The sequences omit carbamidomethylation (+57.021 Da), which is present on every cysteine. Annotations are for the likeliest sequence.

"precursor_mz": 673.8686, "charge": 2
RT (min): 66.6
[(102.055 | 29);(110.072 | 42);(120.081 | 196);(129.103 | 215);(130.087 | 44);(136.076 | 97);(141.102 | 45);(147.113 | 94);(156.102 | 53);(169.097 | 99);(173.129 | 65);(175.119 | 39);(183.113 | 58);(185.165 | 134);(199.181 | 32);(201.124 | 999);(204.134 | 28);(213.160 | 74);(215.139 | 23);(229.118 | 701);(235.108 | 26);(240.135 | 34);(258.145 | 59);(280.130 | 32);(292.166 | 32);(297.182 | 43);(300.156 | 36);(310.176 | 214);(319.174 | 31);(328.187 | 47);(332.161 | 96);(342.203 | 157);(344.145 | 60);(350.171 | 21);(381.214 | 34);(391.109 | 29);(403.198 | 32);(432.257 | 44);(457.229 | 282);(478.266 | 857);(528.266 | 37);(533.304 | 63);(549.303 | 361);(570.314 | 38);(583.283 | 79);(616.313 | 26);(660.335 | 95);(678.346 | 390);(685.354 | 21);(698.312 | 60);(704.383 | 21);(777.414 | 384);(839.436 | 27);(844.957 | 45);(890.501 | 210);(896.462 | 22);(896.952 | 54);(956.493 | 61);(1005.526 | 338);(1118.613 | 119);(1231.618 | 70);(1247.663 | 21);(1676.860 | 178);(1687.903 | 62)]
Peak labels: 201.124 a2, 478.266 y4, 229.118 b2, 678.346 y6, 777.414 y7, 549.303 y5, 1005.526 y9, 457.229 b4, 129.103 y1-18, 310.176 y2, 890.501 y8, 342.203 b3, 185.165 internal LV-28, 1118.613 y10, 169.097 internal AP, 136.076 immonium Y, 332.161 internal PAY, 660.335 y6-18, 147.113 y1, 213.160 internal LV, 328.187 internal DLV, 141.102 internal AP-28, 130.087 y1-17, 570.314 b5, 300.156 internal VEA, 381.214 y3, 240.135 internal APA, 292.166 y2-18, 403.198 internal APAY, 102.055 immonium E, 235.108 internal AY
Peptide call: DIIDLVEAPAYK, fairly high
PTMs: none
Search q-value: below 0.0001
Source protein: ABC transporter, solute-binding protein (FUT82_11165, A0A0B7GQD9)
Residues: 306-317
Measured neutral mass: 1345.723 Da

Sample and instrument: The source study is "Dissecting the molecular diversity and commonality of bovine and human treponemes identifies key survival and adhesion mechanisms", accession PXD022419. Recorded for this sample: organism: Treponema phagedenis; material: cell pellet. The proteins had been digested by trypsin. Spectrometer: Q Exactive.